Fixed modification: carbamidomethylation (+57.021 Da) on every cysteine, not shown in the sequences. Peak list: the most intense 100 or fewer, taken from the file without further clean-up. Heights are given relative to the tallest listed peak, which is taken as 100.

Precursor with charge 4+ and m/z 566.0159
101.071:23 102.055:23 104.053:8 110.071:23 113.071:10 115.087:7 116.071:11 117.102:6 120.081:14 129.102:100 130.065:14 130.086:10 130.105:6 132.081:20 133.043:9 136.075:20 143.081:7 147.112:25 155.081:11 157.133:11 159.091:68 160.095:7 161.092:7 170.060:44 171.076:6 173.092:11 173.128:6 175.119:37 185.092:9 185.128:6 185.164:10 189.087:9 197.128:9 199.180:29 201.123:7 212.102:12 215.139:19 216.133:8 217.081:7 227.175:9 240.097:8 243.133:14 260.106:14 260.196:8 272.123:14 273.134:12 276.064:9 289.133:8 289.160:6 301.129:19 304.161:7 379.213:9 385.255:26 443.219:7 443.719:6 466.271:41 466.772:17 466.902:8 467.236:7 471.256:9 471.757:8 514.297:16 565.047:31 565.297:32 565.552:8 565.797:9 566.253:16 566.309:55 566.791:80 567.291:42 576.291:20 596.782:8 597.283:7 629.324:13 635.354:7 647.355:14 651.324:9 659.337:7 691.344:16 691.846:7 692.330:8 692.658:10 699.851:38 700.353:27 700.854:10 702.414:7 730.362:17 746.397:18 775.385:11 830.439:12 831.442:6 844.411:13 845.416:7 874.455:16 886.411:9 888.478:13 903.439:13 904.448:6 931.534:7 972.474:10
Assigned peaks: 175.119 = y1; 385.255 = y3; 514.297 = y4; 629.324 = y5; 844.411 = y7; 972.474 = y8; 651.324 = y11++; 699.851 = y12++; 466.902 = y12+++; 692.330 = y17+++; 691.344 = y12-NH3++; 101.071 = imm Q; 102.055 = imm E; 133.043 = imm C(cam); 159.091 = imm W; 160.095 = imm W M+1; 467.236 = y12+++ M+1; 691.846 = y12-NH3++ M+1; 700.353 = y12++ M+1; 700.854 = y12++ M+2; 845.416 = y7 M+1
Putative peptide: WCDCKLPNSKQSQDEPLR (very strong)
Intensity explained: 24%
Backbone bonds with an ion: 9 of 17
Source protein: TAR DNA-binding protein 43 (TARDBP, Q13148)
Residues: 172-189
Species: Homo sapiens
Precursor neutral mass: 2260.034 Da
Residues whose order the peaks leave open: C2-L6, N8-K10, S12-Q13, P16-L17

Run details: Sample: Homo sapiens. The proteins were cleaved with trypsin. MS2 fragmentation method: HCD.